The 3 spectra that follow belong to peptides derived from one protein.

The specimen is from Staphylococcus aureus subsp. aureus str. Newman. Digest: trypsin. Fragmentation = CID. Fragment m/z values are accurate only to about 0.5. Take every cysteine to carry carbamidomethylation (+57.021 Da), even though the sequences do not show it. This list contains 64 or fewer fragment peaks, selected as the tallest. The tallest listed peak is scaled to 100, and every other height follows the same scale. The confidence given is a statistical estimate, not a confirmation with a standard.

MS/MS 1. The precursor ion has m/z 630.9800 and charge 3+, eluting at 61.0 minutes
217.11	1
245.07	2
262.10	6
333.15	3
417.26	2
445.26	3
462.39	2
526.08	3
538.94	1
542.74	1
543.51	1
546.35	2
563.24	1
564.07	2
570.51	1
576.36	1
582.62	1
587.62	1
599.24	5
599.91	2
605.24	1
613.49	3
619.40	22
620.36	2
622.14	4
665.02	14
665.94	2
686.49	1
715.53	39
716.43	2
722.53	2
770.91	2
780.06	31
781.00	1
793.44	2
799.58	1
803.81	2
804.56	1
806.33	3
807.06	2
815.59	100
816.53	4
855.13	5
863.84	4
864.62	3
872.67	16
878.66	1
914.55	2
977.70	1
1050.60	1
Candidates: {"FNAETMAYQTDK[Label:13C(6)15N(2)]GTGIK[Label:13C(6)15N(2)]": "99%"}
Peak assignments: 619.40 [y6] | 599.24 [y11^2] | 665.02 [y12^2] | 715.53 [y13^2] | 780.06 [y14^2] | 815.59 [y15^2] | 872.67 [y16^2] | 262.10 [b2] | 333.15 [b3] | 462.39 [b4] | 770.91 [y14-H2O^2] | 445.26 [b4-NH3] | 620.36 [y6 iso1]

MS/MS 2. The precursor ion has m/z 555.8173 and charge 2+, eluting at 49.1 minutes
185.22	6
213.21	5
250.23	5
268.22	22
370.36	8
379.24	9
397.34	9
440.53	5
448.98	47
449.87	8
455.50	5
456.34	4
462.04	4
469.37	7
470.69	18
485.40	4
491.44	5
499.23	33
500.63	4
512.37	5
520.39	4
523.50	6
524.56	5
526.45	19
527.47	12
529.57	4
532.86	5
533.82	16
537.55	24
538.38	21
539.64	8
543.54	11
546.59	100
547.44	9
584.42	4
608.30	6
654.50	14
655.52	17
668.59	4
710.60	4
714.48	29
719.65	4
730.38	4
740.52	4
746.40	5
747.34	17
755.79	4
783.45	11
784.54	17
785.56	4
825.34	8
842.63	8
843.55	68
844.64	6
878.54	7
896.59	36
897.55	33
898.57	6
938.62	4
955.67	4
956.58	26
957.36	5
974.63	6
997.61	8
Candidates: {"ITAFR[Label:13C(6)15N(4)]DELK[Label:13C(6)15N(2)]": "99%"}
Peak assignments: 397.34 [y3] | 512.37 [y4] | 896.59 [y7] | 448.98 [y7^2] | 997.61 [y8] | 499.23 [y8^2] | 714.48 [b6] | 843.55 [b7] | 956.58 [b8] | 250.23 [y2-H2O] | 379.24 [y3-H2O] | 878.54 [y7-H2O] | 938.62 [b8-H2O] | 268.22 [b3-H2O or y2] | 546.59 [precursor-H2O^2] | 844.64 [b7 iso1]

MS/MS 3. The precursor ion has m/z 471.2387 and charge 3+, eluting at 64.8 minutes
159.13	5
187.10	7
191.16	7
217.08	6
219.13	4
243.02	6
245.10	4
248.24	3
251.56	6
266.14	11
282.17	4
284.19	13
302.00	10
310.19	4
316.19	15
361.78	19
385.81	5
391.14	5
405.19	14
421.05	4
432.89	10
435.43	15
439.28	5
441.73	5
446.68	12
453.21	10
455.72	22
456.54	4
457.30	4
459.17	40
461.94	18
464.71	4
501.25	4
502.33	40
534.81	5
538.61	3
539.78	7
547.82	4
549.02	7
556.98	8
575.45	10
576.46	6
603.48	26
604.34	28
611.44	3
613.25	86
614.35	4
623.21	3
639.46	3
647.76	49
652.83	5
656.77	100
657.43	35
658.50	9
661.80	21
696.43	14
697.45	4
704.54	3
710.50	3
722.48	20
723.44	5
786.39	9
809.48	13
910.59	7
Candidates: {"VSLK[Label:13C(6)15N(2)]EDETWMR[Label:13C(6)15N(4)]": "99%"}
Peak assignments: 316.19 [y2] | 502.33 [y3] | 603.48 [y4] | 556.98 [y8^2] | 613.25 [y9^2] | 656.77 [y10^2] | 187.10 [b2] | 809.48 [b7] | 405.19 [b7^2] | 910.59 [b8] | 455.72 [b8^2] | 549.02 [b9^2] | 604.34 [y9-H2O^2]

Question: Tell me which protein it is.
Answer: Haloacid dehalogenase-like hydrolase (NWMN_2054, A0A0H3K9Q4).

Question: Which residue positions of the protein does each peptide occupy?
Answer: VSLKEDETWMR (113-123), ITAFRDELK (175-183), FNAETMAYQTDKGTGIK (199-215).

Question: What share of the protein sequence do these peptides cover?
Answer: 13% (37 of 285 residues).